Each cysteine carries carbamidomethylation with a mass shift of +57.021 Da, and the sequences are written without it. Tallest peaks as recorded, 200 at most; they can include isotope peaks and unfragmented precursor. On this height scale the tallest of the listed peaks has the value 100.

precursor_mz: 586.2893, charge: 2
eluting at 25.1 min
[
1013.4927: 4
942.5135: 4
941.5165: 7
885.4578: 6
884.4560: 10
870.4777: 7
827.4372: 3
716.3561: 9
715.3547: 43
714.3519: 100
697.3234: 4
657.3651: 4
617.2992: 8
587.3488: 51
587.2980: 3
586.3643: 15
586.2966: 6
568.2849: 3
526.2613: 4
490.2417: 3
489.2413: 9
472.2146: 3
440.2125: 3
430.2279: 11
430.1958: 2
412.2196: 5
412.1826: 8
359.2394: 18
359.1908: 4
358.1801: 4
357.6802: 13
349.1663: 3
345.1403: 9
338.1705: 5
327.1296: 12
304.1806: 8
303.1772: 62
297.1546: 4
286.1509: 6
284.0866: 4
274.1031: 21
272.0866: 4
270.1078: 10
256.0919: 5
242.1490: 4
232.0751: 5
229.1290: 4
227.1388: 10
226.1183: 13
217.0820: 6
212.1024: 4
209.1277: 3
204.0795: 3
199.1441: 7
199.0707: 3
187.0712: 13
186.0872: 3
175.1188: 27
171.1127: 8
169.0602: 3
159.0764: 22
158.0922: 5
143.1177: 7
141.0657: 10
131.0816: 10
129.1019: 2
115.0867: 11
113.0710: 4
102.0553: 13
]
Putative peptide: ASEGLPQADQR
ID confidence: near certain, 99%
Chemical formula: C47H78N16O19
Mass error: +1.0 ppm
Matched intensity: 70%
Bonds covered: 8 of 10
Source protein: Uncharacterized protein (Synpcc7942_0843, Q31PZ5)
Observed mass: 1170.564 Da
Stretches of unproven order: A1-S2, A8-D9
Labelled peaks: 102.06 E immonium, 131.08 a2+, 141.07 b2-H2O+, 143.12 internal GL-CO, 158.09 y1-NH3+, 159.08 b2+, 169.06 internal EG-H2O, 171.11 internal GL, 175.12 y1+, 187.07 internal EG, 199.07 internal SE-H2O, 217.08 internal SE, 226.12 internal PQ, 256.09 internal SEG-H2O, 270.11 b3-H2O+, 274.10 internal SEG, 286.15 y2-NH3+, 297.15 internal PQA, 303.18 y2+, 304.18 y2+ iso1, 327.13 b4-H2O+, 345.14 b4+, 349.17 y6-NH3++, 357.68 y6++, 358.18 y6++ iso1, 412.18 internal PQAD, 440.21 b5-H2O+, 472.21 y4-NH3+, 489.24 y4+, 490.24 y4+ iso1, 617.30 y5+, 697.32 y6-NH3+, 714.35 y6+, 715.35 y6+ iso1, 716.36 y6+ iso2, 827.44 y7+, 884.46 y8+, 885.46 y8+ iso1, 1013.49 y9+

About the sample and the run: Sample species: Synechococcus elongatus PCC 7942 = FACHB-805. The sample: strain: PCC 7942; material: isolated thylakoid membranes; genotype: wild type; medium: BG11; treatment: growth light (40 µmol photons m-2 s-1); time: 14 days. Cleaved with trypsin. Acquisition was done on Q Exactive.